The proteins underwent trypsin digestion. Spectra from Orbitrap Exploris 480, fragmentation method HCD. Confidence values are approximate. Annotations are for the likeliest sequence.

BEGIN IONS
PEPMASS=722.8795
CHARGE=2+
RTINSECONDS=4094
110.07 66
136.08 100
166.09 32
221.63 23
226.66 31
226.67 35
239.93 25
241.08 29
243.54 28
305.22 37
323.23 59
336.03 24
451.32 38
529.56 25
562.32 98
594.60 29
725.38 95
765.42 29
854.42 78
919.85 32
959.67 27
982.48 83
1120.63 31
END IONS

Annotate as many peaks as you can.
y1 +F: 166.09
b2 +[TMTpro]-EQ: 562.32
b3 +Y: 725.38
b4 +E: 854.42
b5 +Q: 982.48
imm Y: 136.08
intact tag: 305.22

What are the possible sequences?
[TMTpro]-EQYEQILAF 99%

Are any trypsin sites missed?
There are none.

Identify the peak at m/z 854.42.
m/z 854.42 represents b4, namely the first 4 residues (EQYE), charge 1+.

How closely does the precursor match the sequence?
Compared with the calculated m/z (722.8858), the error amounts to -8.7 ppm.